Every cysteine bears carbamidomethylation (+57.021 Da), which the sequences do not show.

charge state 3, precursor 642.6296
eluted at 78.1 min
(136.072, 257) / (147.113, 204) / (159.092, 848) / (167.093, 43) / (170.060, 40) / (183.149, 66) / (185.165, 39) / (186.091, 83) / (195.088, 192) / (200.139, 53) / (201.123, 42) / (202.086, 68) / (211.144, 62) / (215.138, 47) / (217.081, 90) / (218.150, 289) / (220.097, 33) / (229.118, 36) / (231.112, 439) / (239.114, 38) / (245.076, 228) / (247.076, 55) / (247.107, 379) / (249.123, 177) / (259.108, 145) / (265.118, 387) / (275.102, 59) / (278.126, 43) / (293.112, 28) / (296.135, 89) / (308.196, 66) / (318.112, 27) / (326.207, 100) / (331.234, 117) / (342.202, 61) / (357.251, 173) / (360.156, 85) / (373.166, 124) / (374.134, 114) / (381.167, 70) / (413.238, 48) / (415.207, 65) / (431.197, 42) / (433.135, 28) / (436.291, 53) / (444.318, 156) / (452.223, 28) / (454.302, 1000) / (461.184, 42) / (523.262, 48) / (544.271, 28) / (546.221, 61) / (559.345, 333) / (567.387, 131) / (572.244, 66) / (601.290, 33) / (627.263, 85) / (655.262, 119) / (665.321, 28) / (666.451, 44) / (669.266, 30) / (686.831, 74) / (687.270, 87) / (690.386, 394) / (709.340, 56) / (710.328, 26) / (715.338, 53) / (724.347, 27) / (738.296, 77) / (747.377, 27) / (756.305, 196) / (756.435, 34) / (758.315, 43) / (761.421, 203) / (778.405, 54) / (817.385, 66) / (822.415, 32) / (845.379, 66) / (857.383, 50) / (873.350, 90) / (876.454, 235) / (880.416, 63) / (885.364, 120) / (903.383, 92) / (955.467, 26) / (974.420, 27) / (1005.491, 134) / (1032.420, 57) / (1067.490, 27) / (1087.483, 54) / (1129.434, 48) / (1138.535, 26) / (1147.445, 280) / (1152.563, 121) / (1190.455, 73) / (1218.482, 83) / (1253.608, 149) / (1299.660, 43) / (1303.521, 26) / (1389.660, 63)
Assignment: EYWGHTFEDAMDLIAK (near certain)
Formula: C88H124N20O27S | Theoretical neutral mass: 1924.8665 Da | Mass error: +0.2 ppm | Backbone bonds with an ion: 13 of 15 | Observed mass: 1924.867 Da
What each peak is: y1 at 147.113, immonium W at 159.092, int. GH-28 at 167.093, int. GH at 195.088, y2-18 at 200.139, y2-17 at 201.123, int. ED-28 at 217.081, y2 at 218.150, int. DL at 229.118, int. TF-18 at 231.112, int. HT at 239.114, int. ED at 245.076, int. MD at 247.076, int. TF at 249.123, a2 at 265.118, b2-18 at 275.102, int. GHT-18 at 278.126, b2 at 293.112, int. GHT at 296.135, int. DAM at 318.112, y3 at 331.234, int. DLI at 342.202, int. MDL at 360.156, int. WGH at 381.167, int. DLIA at 413.238, int. AMDL at 431.197, y4 at 444.318, b3-18 at 461.184, y5 at 559.345, b5-18 at 655.262, y12-18^2+ at 686.831, y6 at 690.386, y13-18^2+ at 715.338, y13^2+ at 724.347, b6-18 at 756.305, y7 at 761.421, y14^2+ at 817.385, y8 at 876.454, b7-18 at 903.383, y9 at 1005.491, b8-18 at 1032.420, b9-18 at 1147.445, y10 at 1152.563, b10-18 at 1218.482, y11 at 1253.608

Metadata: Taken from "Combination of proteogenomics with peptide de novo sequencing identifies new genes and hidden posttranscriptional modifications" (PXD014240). Sampled organism(s): Sordaria macrospora. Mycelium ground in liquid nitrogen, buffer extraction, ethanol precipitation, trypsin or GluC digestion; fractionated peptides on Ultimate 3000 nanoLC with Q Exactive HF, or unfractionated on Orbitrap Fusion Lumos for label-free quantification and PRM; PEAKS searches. Recorded for this sample: strain: R19027 (wild type); genotype: wild type; genome: PRJNA391581; material: mycelium; time: 7 days; medium: BMM liquid medium; method: trypsin digestion, pH 8. Digestion of the proteins employed trypsin.